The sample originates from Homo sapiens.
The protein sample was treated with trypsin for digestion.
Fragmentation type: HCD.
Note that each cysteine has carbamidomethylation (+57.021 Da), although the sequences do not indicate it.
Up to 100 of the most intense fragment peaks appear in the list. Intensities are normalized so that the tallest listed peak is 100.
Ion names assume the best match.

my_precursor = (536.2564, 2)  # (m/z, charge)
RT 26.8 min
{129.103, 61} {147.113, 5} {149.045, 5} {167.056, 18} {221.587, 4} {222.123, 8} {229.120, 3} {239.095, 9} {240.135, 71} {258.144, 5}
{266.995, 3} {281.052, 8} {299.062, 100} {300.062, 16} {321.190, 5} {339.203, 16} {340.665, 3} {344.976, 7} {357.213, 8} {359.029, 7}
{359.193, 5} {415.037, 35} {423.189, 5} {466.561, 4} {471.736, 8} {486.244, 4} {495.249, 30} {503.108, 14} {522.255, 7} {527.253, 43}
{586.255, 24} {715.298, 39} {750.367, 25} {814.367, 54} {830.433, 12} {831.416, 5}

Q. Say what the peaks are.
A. 147.113 = y1 +K, 423.189 = y3 +M(ox)E, 586.255 = y4 +Y, 715.298 = y5 +E, 814.367 = y6 +V, 471.736 = y7^2 +K, 258.144 = b2 +EK, 357.213 = b3 +V, 129.103 = y1-H2O, 359.193 = y3-CH4SO, 522.255 = y4-CH4SO, 750.367 = y6-CH4SO, 240.135 = b2-H2O, 339.203 = b3-H2O, 527.253 = p-H2O^2, 229.120 = internal VE

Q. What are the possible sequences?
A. EKVEYM(ox)EK - 0.99

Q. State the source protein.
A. Merlin (NF2, P35240), residues 524 to 531.

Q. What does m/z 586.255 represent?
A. The peak at m/z 586.255 is the ion y4, which here means the last 4 residues (YMEK), charge 1+.

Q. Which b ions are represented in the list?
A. b2 and b3.

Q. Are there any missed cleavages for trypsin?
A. Missed cleavages: 1; C-terminal to K2.